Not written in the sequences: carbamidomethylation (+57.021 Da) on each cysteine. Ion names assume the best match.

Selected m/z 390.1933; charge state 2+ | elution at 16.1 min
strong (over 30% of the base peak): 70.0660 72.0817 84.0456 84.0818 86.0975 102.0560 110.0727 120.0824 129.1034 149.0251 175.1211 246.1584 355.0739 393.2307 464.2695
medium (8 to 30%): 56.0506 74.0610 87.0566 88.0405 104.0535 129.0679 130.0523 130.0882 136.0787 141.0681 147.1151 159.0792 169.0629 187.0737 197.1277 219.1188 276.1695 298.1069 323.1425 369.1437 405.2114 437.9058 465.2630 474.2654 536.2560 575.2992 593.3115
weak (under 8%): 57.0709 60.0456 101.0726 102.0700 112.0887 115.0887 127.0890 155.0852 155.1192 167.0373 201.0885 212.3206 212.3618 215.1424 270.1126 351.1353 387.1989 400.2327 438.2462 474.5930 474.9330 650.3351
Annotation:
175.12  y1+
246.16  y2+
393.23  y3+
464.27  y4+
593.31  y5+
650.34  y6+
187.07  b2+
575.30  y5-H2O+
169.06  b2-H2O+
298.11  b3-H2O+
369.14  b4-H2O+
102.06  a1+
159.08  a2+
84.05  immonium E-H2O
112.09  immonium R-NH3
120.08  immonium F
Suggested sequence: EGEAFAR, firm
Precursor error: +14.2 ppm
Explained intensity: 36%
Bonds covered: 6 of 6
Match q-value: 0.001
Precursor neutral mass: 778.372 Da

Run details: The sample derives from Homo sapiens. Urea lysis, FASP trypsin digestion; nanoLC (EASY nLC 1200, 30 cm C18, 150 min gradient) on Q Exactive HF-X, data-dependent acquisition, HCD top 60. Protease for the digest: trypsin. Note that fragmentation was by HCD.